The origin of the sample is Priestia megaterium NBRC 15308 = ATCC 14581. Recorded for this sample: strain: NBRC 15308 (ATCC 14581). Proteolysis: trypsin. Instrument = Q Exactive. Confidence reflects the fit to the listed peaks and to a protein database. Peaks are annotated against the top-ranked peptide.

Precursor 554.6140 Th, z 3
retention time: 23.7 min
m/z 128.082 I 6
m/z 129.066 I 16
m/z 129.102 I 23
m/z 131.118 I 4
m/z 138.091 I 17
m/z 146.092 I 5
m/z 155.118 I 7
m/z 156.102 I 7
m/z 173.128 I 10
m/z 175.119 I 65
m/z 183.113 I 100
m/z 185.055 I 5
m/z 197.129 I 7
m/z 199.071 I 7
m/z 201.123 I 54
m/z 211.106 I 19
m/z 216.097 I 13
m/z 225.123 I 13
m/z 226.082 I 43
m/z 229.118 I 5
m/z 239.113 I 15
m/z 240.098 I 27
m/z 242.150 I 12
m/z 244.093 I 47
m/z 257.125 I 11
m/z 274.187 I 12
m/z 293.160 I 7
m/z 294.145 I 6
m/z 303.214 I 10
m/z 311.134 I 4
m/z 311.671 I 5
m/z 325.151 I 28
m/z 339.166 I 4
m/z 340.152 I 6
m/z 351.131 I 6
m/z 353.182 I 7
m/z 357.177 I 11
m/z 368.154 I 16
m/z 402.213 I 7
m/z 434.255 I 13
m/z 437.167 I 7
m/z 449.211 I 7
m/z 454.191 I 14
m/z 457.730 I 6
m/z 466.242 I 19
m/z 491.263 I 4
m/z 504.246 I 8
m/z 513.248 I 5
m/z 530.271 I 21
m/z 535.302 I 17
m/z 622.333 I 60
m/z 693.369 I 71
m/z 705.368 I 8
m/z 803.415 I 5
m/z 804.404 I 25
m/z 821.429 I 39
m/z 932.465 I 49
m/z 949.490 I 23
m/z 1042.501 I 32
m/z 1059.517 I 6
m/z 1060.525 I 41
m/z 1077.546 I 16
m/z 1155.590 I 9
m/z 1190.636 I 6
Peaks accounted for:
175.119: y1 +R
303.214: y2 +K
434.255: y3 +M
535.302: y4 +T
622.333: y5 +S
311.671: y5++
693.369: y6 +A
821.429: y7 +Q
949.490: y8 +Q
1077.546: y9 +Q
1190.636: y10 +L
229.118: b2 +EV
803.415: y7-H2O
804.404: y7-NH3
402.213: y7-H2O++
932.465: y8-NH3
466.242: y8-H2O++
1060.525: y9-NH3
530.271: y9-H2O++
211.106: b2-H2O
325.151: b3-H2O
454.191: b4-H2O
201.123: a2
216.097: int. NE-CO
226.082: int. NE-H2O
242.150: int. LQ
244.093: int. NE
257.125: int. QQ
339.166: int. NEL-H2O
357.177: int. NEL
Top hit: EVNELQQQASTMKR [very strong, 99%]
Formula: C67H116N22O25S
Explained intensity: 64%
Bond coverage: 11 of 13
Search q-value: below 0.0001
Protein match: UDP-N-acetylglucosamine--N-acetylmuramyl-(pentapeptide) pyrophosphoryl-undecaprenol N-acetylglucosamine transferase (murG, A0A0B6AZZ7)
Location: 320-333
Residues the ladder does not order: E1-V2, N3-E4